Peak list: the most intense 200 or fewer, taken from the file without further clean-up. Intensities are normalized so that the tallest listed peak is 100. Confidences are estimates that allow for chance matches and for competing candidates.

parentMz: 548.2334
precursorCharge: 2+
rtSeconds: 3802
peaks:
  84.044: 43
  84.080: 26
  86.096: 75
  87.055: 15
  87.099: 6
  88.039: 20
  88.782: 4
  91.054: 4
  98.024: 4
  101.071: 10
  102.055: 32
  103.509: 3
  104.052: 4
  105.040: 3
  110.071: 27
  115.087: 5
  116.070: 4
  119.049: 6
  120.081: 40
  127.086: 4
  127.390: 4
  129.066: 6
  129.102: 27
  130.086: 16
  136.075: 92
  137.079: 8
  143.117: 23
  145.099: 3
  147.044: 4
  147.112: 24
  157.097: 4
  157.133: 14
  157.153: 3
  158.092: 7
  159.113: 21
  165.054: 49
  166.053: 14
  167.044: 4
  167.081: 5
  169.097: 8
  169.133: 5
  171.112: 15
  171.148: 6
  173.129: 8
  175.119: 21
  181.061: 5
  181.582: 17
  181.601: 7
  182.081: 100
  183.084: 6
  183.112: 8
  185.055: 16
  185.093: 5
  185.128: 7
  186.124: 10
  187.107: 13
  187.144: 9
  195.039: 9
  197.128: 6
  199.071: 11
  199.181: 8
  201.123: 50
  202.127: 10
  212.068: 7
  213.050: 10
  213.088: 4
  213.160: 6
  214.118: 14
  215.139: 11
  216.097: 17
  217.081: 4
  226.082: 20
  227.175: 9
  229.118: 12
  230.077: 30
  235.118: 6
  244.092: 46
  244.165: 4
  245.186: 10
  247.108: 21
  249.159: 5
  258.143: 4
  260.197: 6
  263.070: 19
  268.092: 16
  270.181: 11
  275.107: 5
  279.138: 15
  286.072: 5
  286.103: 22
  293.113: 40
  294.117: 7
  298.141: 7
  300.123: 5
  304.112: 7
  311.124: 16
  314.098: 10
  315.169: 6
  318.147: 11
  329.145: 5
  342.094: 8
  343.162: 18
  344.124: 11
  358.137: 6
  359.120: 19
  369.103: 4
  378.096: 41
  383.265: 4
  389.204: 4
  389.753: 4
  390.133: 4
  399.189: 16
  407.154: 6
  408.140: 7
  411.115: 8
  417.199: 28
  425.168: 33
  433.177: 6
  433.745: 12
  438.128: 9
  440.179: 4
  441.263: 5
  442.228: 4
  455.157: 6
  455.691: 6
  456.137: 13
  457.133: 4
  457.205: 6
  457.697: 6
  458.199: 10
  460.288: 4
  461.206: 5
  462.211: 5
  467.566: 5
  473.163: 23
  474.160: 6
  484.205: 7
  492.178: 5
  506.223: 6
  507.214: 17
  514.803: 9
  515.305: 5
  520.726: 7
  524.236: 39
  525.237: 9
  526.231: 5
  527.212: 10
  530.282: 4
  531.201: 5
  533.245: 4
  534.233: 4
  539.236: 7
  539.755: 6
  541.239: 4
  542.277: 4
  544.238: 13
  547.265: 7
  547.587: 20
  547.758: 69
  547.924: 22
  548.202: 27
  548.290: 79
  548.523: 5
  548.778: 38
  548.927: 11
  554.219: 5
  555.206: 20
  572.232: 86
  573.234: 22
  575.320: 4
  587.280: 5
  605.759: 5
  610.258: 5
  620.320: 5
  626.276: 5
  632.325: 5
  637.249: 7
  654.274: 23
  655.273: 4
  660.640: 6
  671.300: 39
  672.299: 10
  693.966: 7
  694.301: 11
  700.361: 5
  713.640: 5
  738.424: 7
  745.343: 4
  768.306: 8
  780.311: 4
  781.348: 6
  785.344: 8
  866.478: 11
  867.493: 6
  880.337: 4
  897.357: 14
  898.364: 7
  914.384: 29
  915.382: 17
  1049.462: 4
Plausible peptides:
#1 DNENVVNEY (very strong, 99%)
Calculated mass: 1094.4516 Da
Explained intensity: 35%
Source protein: Fibrinogen beta chain (FGB, P02675)
Organism: Homo sapiens
Measured neutral mass: 1094.452 Da
Cleavage: one end was not made by the enzyme
What each peak is: 84.044 is E-18 immonium, 87.055 is N immonium, 88.039 is a1, 102.055 is E immonium, 136.075 is Y immonium, 137.079 is Y immonium M+1, 182.081 is y1, 183.084 is y1 M+1, 212.068 is b2-18, 213.050 is b2-17, 230.077 is b2, 293.113 is y2-18, 294.117 is y2-18 M+1, 311.124 is y2, 342.094 is b3-17, 343.162 is int ENV, 358.137 is int NEN, 359.120 is b3, 407.154 is y3-18, 408.140 is y3-17, 425.168 is y3, 442.228 is int ENVV, 455.157 is b4-18, 456.137 is b4-17, 457.205 is int NENV, 473.163 is b4, 506.223 is y4-18, 507.214 is y4-17, 524.236 is y4, 525.237 is y4 M+1, 544.238 is a5, 554.219 is b5-18, 555.206 is b5-17, 572.232 is b5, 573.234 is b5 M+1, 654.274 is b6-17, 655.273 is b6-17 M+1, 671.300 is b6, 672.299 is b6 M+1, 785.344 is b7, 897.357 is b8-17, 898.364 is b8-17 M+1, 914.384 is b8, 915.382 is b8 M+1

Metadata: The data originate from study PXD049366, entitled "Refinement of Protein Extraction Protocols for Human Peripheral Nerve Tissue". Origin (species): Homo sapiens. Sample conditions: material: sural nerve tissue, fresh frozen; extract: RIPA buffer then 8 M urea, Bullet Blender; dose: 10000 µg tissue. Proteolytic enzyme: trypsin. Acquisition: HCD on Orbitrap Eclipse.